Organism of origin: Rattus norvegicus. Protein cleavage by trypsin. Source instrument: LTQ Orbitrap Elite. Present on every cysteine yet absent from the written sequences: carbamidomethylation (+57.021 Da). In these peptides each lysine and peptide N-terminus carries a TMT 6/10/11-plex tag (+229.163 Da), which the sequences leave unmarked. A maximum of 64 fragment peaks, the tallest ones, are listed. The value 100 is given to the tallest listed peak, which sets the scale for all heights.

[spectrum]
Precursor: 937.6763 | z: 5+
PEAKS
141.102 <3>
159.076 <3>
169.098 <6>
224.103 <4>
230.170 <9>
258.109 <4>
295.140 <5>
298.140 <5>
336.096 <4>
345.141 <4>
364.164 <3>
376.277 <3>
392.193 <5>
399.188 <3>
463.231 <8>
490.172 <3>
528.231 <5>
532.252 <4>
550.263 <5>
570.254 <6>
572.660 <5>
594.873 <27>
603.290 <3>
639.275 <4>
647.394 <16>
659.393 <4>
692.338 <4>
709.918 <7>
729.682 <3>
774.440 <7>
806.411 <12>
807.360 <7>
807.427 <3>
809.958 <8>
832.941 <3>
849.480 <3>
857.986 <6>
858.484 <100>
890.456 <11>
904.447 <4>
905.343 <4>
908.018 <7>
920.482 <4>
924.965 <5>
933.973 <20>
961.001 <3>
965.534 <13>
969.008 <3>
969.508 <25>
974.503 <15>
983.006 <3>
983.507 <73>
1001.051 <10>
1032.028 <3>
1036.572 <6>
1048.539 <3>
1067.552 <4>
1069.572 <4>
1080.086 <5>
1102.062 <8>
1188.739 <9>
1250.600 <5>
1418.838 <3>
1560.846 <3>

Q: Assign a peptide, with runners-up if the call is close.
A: SSTSVDLESDGKDSVPAS(+79.97)PGASAADVPAETEPSKPSSK
Confidence: 95%
Could also be: none found

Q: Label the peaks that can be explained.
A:
376.28	y1
647.39	y4
1188.74	y7
594.87	y7^2
659.39	y8^2
1418.84	y9
709.92	y9^2
774.44	y10^2
809.96	y11^2
858.48	y12^2
572.66	y12^3
908.02	y13^2
965.53	y14^2
1001.05	y15^2
1036.57	y16^2
1080.09	y17^2
806.41	b6
1048.54	b8
1250.60	b10
832.94	b12^2
890.46	b13^2
933.97	b14^2
983.51	b15^2
1032.03	b16^2
1067.55	b17^2
849.48	y12-H2O^2
924.97	b14-H2O^2
974.50	b15-H2O^2
1102.06	b18-H3PO4^2
141.10	int. PA-CO
159.08	int. AS
169.10	int. PA
258.11	int. AAD
298.14	int. PAE
336.10	int. PAS(+79.97)
345.14	int. SAAD
399.19	int. DSVP
490.17	int. PAS(+79.97)PG
528.23	int. PAETE
230.17	whole tag